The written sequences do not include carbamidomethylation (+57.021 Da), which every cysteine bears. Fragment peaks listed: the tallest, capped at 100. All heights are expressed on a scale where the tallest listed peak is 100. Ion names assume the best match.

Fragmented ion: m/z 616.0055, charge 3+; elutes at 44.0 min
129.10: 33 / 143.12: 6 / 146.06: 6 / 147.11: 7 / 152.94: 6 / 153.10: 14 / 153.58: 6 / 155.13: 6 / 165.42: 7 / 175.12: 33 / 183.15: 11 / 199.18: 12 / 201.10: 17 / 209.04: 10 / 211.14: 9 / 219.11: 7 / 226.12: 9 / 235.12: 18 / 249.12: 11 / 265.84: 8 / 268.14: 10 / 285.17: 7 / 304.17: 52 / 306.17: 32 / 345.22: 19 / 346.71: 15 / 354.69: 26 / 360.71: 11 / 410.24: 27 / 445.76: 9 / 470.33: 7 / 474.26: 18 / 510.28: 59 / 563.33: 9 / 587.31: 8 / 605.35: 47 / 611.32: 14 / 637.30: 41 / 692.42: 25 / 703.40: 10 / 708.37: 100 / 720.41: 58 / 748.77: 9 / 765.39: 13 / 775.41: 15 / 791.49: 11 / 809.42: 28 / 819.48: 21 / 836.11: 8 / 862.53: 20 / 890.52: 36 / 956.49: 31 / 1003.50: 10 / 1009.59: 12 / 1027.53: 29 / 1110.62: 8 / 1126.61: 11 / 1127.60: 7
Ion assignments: 175.12 [y1]; 345.22 [y3]; 474.26 [y4]; 611.32 [y5]; 306.17 [y5++]; 708.37 [y6]; 354.69 [y6++]; 809.42 [y7]; 956.49 [y8]; 1027.53 [y9]; 1126.61 [y10]; 285.17 [b2]; 510.28 [b5]; 304.17 [b6++]; 720.41 [b7]; 360.71 [b7++]; 819.48 [b8]; 410.24 [b8++]; 890.52 [b9]; 445.76 [b9++]; 268.14 [b2-NH3]; 703.40 [b7-NH3]; 692.42 [a7]; 791.49 [a8]; 862.53 [a9]; 183.15 [PI-CO internal]; 211.14 [PI internal]; 219.11 [AF internal]; 226.12 [PGA internal]; 235.12 [PH internal]; 249.12 [FT internal]
Best candidate: QRPGAPIVAFTPHEGIR, 99%
PTMs: none
Elemental formula: C83H132N26O22
Theoretical neutral mass: 1845.0009 Da
Cleavages seen: 12 of 16
Protein match: Pyruvate kinase (pyk, A0A0K2GJ54)
Position in protein: 414-430
Observed mass: 1844.995 Da
Residues the ladder does not order: Q1-R2, P3-A5, G15-I16

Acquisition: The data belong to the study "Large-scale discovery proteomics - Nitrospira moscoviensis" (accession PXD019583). Sample origin: Nitrospira moscoviensis. Experimental condition: run type: fraction series; strain: M-1; genome: NZ_CP011801.1; material: cells; medium: NOB mineral salts medium with nitrite; setting: membrane bioreactor, steady state; extract: soluble protein fraction, high pH reversed-phase fractionated; fraction: high pH fraction 6. Protease: trypsin. MS instrument: Q Exactive.